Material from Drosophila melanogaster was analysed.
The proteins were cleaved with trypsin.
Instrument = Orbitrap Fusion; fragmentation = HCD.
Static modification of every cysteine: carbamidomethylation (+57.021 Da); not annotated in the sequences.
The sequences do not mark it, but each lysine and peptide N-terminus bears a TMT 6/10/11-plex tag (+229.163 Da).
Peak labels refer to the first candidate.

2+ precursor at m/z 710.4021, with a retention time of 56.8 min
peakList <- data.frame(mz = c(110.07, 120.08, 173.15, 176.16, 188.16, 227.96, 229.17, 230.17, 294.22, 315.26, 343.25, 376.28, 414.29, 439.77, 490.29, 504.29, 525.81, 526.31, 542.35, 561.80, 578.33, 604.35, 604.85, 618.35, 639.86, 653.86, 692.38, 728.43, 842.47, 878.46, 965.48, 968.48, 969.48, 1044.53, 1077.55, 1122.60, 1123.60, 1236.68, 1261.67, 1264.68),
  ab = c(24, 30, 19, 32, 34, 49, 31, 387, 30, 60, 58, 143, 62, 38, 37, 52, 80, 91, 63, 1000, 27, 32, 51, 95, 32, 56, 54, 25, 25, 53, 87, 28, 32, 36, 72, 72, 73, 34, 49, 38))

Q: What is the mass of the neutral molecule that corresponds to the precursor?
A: 1418.790 Da, obtained as 2 × (m/z − 1.00728).

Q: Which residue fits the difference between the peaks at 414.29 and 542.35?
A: The separation is 128.06, consistent with glutamine (Q) at residue mass 128.06.

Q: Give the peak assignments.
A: 376.28 = y1, 578.33 = y3, 692.38 = y4, 878.46 = y5, 1077.55 = y7, 343.25 = b1, 414.29 = b2, 542.35 = b3, 728.43 = b4, 842.47 = b5, 1044.53 = b7, 315.26 = a1, 230.17 = tag ion

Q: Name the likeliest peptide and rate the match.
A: IAQWNSDK
Match probability: 99%
Could also be: -

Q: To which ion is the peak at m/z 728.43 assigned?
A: That peak, m/z 728.43, is b4: the first 4 residues (IAQW), charge 1+.

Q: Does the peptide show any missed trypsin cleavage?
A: Missed sites: 0.

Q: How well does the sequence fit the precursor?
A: The m/z calculates to 710.4035, so the error is -1.9 ppm.